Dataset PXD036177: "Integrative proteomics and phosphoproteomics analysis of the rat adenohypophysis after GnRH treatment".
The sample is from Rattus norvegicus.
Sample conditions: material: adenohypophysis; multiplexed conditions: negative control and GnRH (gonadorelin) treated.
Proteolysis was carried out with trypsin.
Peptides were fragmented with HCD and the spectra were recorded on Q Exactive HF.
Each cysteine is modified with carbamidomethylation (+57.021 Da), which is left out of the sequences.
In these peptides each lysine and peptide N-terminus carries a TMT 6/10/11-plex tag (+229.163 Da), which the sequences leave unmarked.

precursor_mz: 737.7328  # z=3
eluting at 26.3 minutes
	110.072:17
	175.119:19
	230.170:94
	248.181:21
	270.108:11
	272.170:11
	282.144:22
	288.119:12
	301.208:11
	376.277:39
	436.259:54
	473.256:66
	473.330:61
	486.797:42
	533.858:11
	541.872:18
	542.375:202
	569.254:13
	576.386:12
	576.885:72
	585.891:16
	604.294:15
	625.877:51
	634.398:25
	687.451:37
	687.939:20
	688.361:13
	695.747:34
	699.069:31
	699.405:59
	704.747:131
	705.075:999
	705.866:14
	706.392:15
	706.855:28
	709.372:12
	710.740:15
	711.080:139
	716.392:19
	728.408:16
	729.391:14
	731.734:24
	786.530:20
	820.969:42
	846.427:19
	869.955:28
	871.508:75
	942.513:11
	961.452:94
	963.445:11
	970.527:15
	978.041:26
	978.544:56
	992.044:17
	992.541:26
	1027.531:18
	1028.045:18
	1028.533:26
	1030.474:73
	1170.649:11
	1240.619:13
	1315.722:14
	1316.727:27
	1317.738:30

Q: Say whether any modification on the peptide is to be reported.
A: Yes. On the peptide: phosphorylation on S8.

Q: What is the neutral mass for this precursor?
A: Using (m/z − 1.00728) × 3, the mass is 2210.177 Da.

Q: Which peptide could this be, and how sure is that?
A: AGDMLEDS[Phospho]PKRPK
How sure: high, 99%

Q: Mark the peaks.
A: 705.08 (parent-H3PO4³⁺), 542.38 (y5²⁺), 230.17 (tag ion), 961.45 (b7), 1030.47 (b8-H3PO4), 576.89 (y6-H3PO4²⁺), 473.26 (b3), 473.33 (y2), 625.88 (y6²⁺), 376.28 (y1), 634.40 (y7-H3PO4²⁺), 731.73 (parent-H2O³⁺), 846.43 (b6), 604.29 (b4), 301.21 (b1), 533.86 (y5-NH3²⁺)

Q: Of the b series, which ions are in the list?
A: b1, b3, b4, b6 and b7.

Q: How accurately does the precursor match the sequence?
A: The computed m/z is 737.7319; the error is therefore +1.2 ppm.

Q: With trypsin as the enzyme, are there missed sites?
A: 1 left uncut: after K10.

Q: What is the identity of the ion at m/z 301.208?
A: The annotation at m/z 301.208 is b1, which stands for the first residue (A), charge 1+.